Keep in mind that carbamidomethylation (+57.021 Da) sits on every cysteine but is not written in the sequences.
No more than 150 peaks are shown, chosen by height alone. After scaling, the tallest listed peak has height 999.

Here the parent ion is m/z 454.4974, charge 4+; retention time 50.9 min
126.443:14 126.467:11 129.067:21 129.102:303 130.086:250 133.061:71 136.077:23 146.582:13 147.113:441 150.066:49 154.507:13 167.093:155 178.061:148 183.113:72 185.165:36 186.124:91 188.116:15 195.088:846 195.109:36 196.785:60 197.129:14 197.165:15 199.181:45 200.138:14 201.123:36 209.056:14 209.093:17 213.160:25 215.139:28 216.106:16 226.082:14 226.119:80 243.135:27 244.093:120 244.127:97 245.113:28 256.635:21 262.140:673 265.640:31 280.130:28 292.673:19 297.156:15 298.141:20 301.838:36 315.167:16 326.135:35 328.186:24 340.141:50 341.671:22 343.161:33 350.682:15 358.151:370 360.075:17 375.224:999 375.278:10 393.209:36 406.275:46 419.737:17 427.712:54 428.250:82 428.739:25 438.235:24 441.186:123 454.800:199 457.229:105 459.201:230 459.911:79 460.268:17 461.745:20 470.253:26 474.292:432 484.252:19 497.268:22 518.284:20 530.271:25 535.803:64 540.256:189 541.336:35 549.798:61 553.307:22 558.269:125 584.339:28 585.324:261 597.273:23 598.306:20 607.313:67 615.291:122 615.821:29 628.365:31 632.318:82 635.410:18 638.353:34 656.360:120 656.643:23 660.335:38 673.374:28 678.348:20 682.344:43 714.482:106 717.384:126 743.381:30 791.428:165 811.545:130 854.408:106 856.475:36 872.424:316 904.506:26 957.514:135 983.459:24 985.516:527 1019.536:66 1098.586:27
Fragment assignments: y1-H2O 129.102, y1-NH3 130.086, immonium Y 136.077, y1 147.113, a2 167.093, int(TV-H2O) 183.113, int(VL-CO) 185.165, int(GK) 186.124, y3(2+) 188.116, b2 195.088, int(TV) 201.123, int(VL) 213.160, int(EL-CO) 215.139, int(EL) 243.135, int(DQ) 244.093, y2-H2O 244.127, y2-NH3 245.113, y2 262.140, y5-H2O(2+) 292.673, int(GKE-H2O) 297.156, int(GKE) 315.167, int(VLD) 328.186, b3-H2O 340.141, int(DQV) 343.161, y6-NH3(2+) 350.682, b3 358.151, y3 375.224, b8-H2O(2+) 427.712, int(GKEL) 428.250, b4-H2O 441.186, b4 459.201, y4 474.292, b9-H2O(2+) 484.252, a5 530.271, b5-H2O 540.256, b10(2+) 549.798, b5 558.269, y5-H2O 584.339, y5-NH3 585.324, b6-H2O 597.273, b11-H2O(2+) 598.306, b11(2+) 607.313, b6 615.291, y6 717.384, b7 743.381, b8-H2O 854.408, b8 872.424, a9 957.514, b9 985.516, b10 1098.586
Possible peptides:
  GHYTVGKELIDQVLDK (confidence 0.99)
Molecular formula: C81H131N21O26 | Mass error: +1.7 ppm | Matched intensity: 75% | Species: Sordaria macrospora | Neutral mass: 1813.960 Da

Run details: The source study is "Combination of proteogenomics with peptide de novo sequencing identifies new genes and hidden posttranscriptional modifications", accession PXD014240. Species of origin: Sordaria macrospora. Recorded for this sample: strain: R19027 (wild type); genotype: wild type; genome: PRJNA391581; material: mycelium; time: 7 days; medium: BMM liquid medium; method: trypsin digestion, pH 8. Digested with trypsin.